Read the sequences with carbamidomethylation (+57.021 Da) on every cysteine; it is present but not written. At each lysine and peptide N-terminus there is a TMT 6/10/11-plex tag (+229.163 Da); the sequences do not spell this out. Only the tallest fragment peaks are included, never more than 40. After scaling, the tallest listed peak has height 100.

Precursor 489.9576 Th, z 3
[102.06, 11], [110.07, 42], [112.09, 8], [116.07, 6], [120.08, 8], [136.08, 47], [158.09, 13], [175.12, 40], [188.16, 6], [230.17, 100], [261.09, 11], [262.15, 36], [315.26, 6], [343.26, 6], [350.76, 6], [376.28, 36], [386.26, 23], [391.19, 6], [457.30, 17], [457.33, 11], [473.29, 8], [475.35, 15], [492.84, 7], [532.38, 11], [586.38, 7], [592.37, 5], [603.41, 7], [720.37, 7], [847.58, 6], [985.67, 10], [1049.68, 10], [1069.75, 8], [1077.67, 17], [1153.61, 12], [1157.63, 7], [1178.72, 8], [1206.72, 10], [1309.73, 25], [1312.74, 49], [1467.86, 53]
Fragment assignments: 102.06 -> imm(E); 112.09 -> imm(R-NH3); 120.08 -> imm(F); 158.09 -> y1-NH3; 175.12 -> y1; 230.17 -> tag ion; 262.15 -> y2; 315.26 -> a1; 343.26 -> b1; 350.76 -> b2^2; 391.19 -> y3; 847.58 -> b3; 1049.68 -> a5; 1077.67 -> b5; 1178.72 -> a6; 1206.72 -> b6; 1467.86 -> precursor
Proposed peptides:
1) IKFTEESR 99%
Mods: only the fixed ones | Chemical formula: C60[13C]8H112N14[15N]2O19 | Calculated monoisotopic mass: 1466.8499 Da | Matched intensity: 48% | Bonds covered: 6 of 7 | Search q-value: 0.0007 | Protein match: Choline kinase alpha (CHKA, P35790) | Residues: 263-270 | Organism: Homo sapiens | Observed mass: 1466.851 Da

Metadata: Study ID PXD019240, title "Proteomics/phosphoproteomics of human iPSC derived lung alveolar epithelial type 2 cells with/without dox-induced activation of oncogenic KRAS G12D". In terms of species, the sample is from Homo sapiens. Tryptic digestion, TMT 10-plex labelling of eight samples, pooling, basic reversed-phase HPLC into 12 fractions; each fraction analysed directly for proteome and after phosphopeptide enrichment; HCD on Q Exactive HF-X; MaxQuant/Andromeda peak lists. The sample: strain: iPSC line with NKX2-1 GFP and SFTPC tdTomato reporters; material: iPSC-derived alveolar epithelial type 2 cells; genotype: doxycycline-inducible KRAS G12D in AAVS1; extract: whole proteome; tmt mix: doxycycline vs vehicle. Digestion protease: trypsin. The instrument used was Q Exactive HF-X. The peak lists were processed by MaxQuant, which moves fragments of known charge to their 1+ m/z.